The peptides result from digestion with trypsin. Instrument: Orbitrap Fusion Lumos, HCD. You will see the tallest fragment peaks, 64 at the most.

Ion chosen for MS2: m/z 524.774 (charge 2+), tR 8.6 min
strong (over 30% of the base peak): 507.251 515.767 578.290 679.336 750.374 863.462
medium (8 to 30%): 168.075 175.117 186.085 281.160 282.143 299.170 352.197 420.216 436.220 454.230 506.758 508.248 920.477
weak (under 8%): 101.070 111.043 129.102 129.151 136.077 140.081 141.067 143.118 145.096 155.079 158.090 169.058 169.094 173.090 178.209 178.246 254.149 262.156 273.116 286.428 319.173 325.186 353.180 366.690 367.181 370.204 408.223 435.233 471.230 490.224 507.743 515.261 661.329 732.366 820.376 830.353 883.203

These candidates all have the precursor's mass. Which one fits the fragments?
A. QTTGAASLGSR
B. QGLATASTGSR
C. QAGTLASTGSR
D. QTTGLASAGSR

B fits best. The b and y ions that match come to 3 for A, 12 for B, 6 for C and 3 for D.

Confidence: very strong, 99%
Matched peaks: 101.070: a1; 145.096: int(AT-CO); 155.079: int(AT-H2O); 158.090: a2; 168.075: b2-H2O; 169.058: b2-NH3; 173.090: int(AT); 175.117: y1; 186.085: b2; 281.160: b3-H2O; 282.143: b3-NH3; 299.170: b3; 319.173: y3; 352.197: b4-H2O; 353.180: b4-NH3; 366.690: y8-H2O++; 367.181: y8-NH3++; 370.204: b4; 420.216: y4; 454.230: b5-NH3; 490.224: y5-NH3; 507.251: y5; 515.767: p-H2O++; 578.290: y6; 661.329: y7-H2O; 679.336: y7; 732.366: y8-H2O; 750.374: y8; 863.462: y9; 920.477: y10